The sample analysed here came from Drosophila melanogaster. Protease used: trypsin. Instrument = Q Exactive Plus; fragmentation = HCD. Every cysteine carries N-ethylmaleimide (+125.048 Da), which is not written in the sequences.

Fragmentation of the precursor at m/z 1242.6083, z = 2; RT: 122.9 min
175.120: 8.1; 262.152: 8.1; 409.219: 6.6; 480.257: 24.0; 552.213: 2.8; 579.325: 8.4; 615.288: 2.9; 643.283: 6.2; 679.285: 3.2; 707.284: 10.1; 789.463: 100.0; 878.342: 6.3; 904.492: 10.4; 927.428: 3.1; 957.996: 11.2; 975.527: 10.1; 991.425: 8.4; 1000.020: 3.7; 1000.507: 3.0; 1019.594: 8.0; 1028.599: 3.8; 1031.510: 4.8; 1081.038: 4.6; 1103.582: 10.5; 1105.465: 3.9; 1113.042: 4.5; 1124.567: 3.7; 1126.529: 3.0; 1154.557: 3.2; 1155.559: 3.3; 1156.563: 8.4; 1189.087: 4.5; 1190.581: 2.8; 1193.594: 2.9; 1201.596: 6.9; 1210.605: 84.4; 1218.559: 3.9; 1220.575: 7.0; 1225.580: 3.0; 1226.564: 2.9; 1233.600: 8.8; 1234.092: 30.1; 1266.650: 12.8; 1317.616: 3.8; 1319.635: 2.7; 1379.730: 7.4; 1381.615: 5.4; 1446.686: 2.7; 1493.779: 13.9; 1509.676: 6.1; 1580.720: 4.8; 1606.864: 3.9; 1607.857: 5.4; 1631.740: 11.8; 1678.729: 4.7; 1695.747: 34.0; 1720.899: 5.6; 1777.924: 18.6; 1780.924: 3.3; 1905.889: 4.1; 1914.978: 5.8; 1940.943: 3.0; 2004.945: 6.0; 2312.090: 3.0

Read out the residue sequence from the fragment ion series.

The neutral mass is 2483.202 Da for the 2+ precursor at m/z 1242.6083.

Take water plus a proton (19.018) as the start and read the y series from the C-terminus:
y1 175.120: +156.102 = R
y2 262.152: +87.032 = S
y3 409.219: +147.067 = F
y4 480.257: +71.038 = A
y5 579.325: +99.068 = V
y7 789.463: +210.138 = a gap consistent with L/I + P
y8 904.492: +115.029 = D
y9 975.527: +71.035 = A
y10 1103.582: +128.055 = Q
y11 1266.650: +163.068 = Y
y12 1379.730: +113.080 = L/I
y13 1493.779: +114.049 = N
y14 1606.864: +113.085 = L/I
y15 1720.899: +114.035 = N
y16 1777.924: +57.025 = G
y17 1914.978: +137.054 = H
y? 2312.090: +397.112 = a stretch of undetermined residues
Whole peptide (MH+) minus the last y ion: 172.12 = a stretch of undetermined residues

b series read N-terminus first; origin at a proton (1.007):
b? 707.284: +706.277 = a stretch of undetermined residues
b? 878.342: +171.058 = a gap consistent with G + N
b? 991.425: +113.083 = L/I
b? 1105.465: +114.040 = N
b? 1218.559: +113.094 = L/I
b? 1381.615: +163.056 = Y
b? 1509.676: +128.061 = Q
b? 1580.720: +71.044 = A
b? 1695.747: +115.027 = D
b? 1905.889: +210.142 = a gap consistent with L/I + P
b? 2004.945: +99.056 = V

Sequence with mass gaps: (172.12 Da)(397.112 Da)HGNLNLYQAD(210.142 Da)VAFSR. L is written for L/I.

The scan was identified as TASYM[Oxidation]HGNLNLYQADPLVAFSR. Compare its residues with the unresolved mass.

TA accounts for the 172.12 gap (calc. 172.085).
SYM[Oxidation] accounts for the 397.112 gap (calc. 397.131).
PL accounts for the 210.142 gap (calc. 210.137).
The peptide's calculated mass is 2483.190 Da.

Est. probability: 0.99
Identified fragments: y1 at 175.120; y2 at 262.152; y3 at 409.219; y4 at 480.257; b5-H2O at 552.213; y5 at 579.325; b6-CH4SO at 643.283; a6 at 679.285; b6 at 707.284; y7 at 789.463; b8 at 878.342; y8 at 904.492; b9-CH4SO at 927.428; y17 2+ at 957.996; y9 at 975.527; b9 at 991.425; y18 2+ at 1031.510; y19-CH4SO 2+ at 1081.038; y10 at 1103.582; b10 at 1105.465; y19 2+ at 1113.042; y20-CH4SO 2+ at 1124.567; b11-CH4SO at 1154.557; b21 2+ at 1155.559; y20 2+ at 1156.563; precursor-CH4SO 2+ at 1210.605; b11 at 1218.559; precursor-H2O 2+ at 1233.600; precursor-NH3 2+ at 1234.092; y11 at 1266.650; b12-CH4SO at 1317.616; y12 at 1379.730; b12 at 1381.615; y13 at 1493.779; b13 at 1509.676; b14 at 1580.720; y14 at 1606.864; y14 isotope at 1607.857; b15-CH4SO at 1631.740; b15-NH3 at 1678.729; b15 at 1695.747; y15 at 1720.899; y16 at 1777.924; b17 at 1905.889; y17 at 1914.978; b18-CH4SO at 1940.943; b18 at 2004.945; y20 at 2312.090